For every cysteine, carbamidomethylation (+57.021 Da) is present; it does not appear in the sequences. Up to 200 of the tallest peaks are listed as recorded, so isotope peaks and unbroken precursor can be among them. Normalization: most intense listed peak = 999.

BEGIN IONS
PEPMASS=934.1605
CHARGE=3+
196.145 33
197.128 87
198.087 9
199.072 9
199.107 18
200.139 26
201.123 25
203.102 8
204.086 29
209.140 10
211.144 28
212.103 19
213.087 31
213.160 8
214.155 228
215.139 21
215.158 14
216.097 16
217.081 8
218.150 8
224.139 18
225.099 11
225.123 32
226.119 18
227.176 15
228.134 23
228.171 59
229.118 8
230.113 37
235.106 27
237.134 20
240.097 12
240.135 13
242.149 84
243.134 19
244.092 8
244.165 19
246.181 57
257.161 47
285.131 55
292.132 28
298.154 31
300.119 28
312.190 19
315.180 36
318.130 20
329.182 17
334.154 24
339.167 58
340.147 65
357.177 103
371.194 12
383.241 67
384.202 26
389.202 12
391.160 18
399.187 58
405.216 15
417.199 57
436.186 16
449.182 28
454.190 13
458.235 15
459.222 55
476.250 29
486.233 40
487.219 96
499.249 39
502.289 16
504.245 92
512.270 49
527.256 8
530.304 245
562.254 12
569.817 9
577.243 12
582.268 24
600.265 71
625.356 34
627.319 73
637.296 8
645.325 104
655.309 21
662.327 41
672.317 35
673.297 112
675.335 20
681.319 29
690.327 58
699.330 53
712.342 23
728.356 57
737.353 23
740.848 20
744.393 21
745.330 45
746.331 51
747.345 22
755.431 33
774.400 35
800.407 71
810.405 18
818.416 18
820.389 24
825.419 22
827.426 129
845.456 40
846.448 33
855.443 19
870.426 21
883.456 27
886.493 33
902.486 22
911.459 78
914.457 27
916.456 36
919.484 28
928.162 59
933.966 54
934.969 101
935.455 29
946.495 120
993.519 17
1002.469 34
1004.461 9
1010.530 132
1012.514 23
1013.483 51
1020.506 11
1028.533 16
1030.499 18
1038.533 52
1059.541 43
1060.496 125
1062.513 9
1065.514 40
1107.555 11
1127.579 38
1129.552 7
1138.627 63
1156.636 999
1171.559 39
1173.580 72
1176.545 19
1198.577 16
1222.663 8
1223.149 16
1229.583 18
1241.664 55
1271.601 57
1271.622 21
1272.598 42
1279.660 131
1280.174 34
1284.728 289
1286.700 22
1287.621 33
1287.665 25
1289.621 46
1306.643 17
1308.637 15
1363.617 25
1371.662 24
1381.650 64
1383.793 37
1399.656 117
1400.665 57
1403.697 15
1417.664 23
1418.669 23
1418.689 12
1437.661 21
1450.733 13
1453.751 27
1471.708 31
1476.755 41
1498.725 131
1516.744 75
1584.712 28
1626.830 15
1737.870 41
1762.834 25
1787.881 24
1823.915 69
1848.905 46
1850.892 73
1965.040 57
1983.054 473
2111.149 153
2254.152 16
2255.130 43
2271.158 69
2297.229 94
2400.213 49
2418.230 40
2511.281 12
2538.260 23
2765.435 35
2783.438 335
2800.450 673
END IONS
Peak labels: y(2) +VK 246.181 | y(3) +H 383.241 | y(4) +F 530.304 | y(7) +TVD 845.456 | y(8) +T 946.495 | y(10) +PL 1156.636 | y(11) +K 1284.728 | y(12) +V 1383.793 | y(18) 1983.054 | y(19) +K 2111.149 | y(20) +W 2297.229 | y(21)++ +F 1222.663 | b(2) +QI 242.149 | b(3) +D 357.177 | b(4) +F 504.245 | b(5) +W 690.327 | b(6) +K 818.416 | b(7)++ +P 458.235 | b(8) +D 1030.499 | b(11) +SAT 1289.621 | b(12) +Q 1417.664 | b(13) +V 1516.744 | b(20) 2271.158 | b(21) +F 2418.230 | y(2)-H2O 228.171 | y(5)-H2O 627.319 | y(10)-H2O 1138.627 | y(10)-H2O++ 569.817 | y(18)-H2O 1965.040 | b(2)-H2O 224.139 | b(2)-NH3 225.123 | b(3)-H2O 339.167 | b(3)-NH3 340.147 | b(4)-H2O 486.233 | b(4)-NH3 487.219 | b(5)-H2O 672.317 | b(5)-NH3 673.297 | b(6)-H2O 800.407 | b(8)-NH3 1013.483 | b(11)-H2O 1271.601 | b(12)-H2O 1399.656 | b(13)-H2O 1498.725 | b(14)-H2O 1626.830 | b(16)-NH3++ 919.484 | b(20)-NH3 2254.152 | b(20)-NH3++ 1127.579 | b(21)-H2O 2400.213 | b(22)-NH3 2538.260 | a(2) 214.155 | a(3) 329.182 | a(4) 476.250 | a(5) 662.327 | precursor-H2O+++ 928.162 | precursor 2800.450 | int LT-H2O 197.128 | int QV-CO 200.139 | int TV 201.123 | int TT 203.102 | int HV-CO 209.140 | int PL 211.144 | int TQ-H2O 212.103 | int PD 213.087 | int LT 215.139 | int QV 228.134 | int ID 229.118 | int TQ 230.113 | int HV 237.134 | int PDS 300.119 | int PLT 312.190 | int WK 315.180 | int FW 334.154 | int FHV 384.202 | int TTVD 417.199 | int DFW 449.182 | int PDSATQ 600.265 | a(2) M+1 215.158 | b(11)-H2O M+1 1272.598 | b(12)-H2O M+1 1400.665 | b(12) M+1 1418.669
Rank 1: QIDFWKPDSATQVKPLTTVDFHVK, almost certain
Mods: none
Cleavages seen: 16 of 23
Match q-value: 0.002
Measured neutral mass: 2799.460 Da

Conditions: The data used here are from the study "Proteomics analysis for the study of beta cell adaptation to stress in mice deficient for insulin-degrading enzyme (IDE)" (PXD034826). The sample analysed here came from Mus musculus. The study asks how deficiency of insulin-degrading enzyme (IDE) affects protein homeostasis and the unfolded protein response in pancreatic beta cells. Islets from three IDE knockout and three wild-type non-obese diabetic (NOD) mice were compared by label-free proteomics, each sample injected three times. Recorded for this sample: strain: NOD; material: pancreatic islets. Enzyme used for proteolysis: trypsin. These spectra were measured on timsTOF. Processing: isotope clusters collapsed and converted to charge 1; other peaks left as measured.